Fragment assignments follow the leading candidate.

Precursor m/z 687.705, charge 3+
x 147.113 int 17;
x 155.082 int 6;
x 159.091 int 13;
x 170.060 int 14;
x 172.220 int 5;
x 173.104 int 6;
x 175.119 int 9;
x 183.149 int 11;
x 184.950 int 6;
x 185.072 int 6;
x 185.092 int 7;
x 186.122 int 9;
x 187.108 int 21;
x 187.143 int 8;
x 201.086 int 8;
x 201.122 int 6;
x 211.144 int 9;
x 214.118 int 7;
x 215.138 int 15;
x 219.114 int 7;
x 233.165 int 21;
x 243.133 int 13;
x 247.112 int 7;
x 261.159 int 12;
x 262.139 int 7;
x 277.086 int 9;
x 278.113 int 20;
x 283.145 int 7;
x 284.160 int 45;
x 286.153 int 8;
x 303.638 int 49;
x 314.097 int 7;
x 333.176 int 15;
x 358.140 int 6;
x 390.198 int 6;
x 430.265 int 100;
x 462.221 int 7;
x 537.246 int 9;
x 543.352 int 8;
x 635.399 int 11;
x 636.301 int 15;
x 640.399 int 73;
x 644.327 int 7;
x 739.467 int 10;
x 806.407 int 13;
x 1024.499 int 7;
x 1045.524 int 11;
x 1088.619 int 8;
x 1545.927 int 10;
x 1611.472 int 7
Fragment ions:
| m/z | ion |
|---|---|
| 147.113 | y1 |
| 430.265 | y3 |
| 543.352 | y4 |
| 640.399 | y5 |
| 739.467 | y6 |
| 261.159 | b2 |
| 390.198 | b3 |
| 636.301 | b5 |
| 806.407 | b7 |
| 1045.524 | b10 |
| 233.165 | a2 |
| 155.082 | int(GP) |
| 183.149 | int(PL-CO) |
| 186.122 | int(NV-CO) |
| 211.144 | int(PL) |
| 214.118 | int(NV) |
| 277.086 | int(EM[Oxidation]) |
| 278.113 | int(YN) |
| 284.160 | int(PK[Carboxymethyl]) |
Ranked matches:
1. LFEM[Oxidation]VLGPAAYNVPLPK[Carboxymethyl]K | 70%
2. other | 30%
Precursor neutral mass: 2060.093 Da

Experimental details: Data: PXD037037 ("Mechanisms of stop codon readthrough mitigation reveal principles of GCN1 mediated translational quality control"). Species listed for the study: Caenorhabditis elegans and Homo sapiens. Protease used: trypsin. The instrument was Q Exactive HF, and the fragmentation method was HCD.